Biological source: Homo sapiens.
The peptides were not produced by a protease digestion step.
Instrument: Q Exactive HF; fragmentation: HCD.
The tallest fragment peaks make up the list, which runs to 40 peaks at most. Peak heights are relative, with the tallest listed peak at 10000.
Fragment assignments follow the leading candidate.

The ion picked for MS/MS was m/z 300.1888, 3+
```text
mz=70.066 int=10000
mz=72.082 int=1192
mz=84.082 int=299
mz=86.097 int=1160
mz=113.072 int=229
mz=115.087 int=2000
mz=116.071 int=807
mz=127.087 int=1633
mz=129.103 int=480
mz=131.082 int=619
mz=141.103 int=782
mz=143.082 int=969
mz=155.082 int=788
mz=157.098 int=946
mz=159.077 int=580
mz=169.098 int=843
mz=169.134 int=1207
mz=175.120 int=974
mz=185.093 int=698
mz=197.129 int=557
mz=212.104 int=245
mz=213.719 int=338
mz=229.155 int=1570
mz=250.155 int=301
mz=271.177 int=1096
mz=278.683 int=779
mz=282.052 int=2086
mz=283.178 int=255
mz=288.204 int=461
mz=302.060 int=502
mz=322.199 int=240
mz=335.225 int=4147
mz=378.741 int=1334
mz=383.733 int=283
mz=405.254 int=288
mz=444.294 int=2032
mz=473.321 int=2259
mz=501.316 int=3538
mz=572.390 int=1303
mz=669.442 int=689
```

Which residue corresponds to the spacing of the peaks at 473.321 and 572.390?
The distance between the peaks is 99.069, which fits the residue mass of valine (V), 99.068.

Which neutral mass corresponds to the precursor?
Taking the proton mass 1.00728 off the m/z and then multiplying by 3 gives 897.545 Da.

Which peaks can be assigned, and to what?
288.204 (y2); 473.321 (y4); 572.390 (y5); 669.442 (y6); 335.225 (y6++); 378.741 (y7++); 143.082 (b2); 271.177 (y2-NH3); 405.254 (y8-H2O++); 212.104 (b3-H2O); 115.087 (a2); 129.103 (int(VG-CO)); 131.082 (int(AS-CO)); 157.098 (int(VG)); 159.077 (int(AS)); 169.134 (int(PV-CO)); 185.093 (int(SP)); 197.129 (int(PV)); 70.066 (immonium P); 72.082 (immonium V); 84.082 (immonium K-NH3); 86.097 (immonium L/I)

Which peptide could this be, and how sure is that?
AASPVGKRL
Confidence in the match: 99%

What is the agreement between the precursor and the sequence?
With a calculated m/z of 300.1871, the error comes to +5.5 ppm.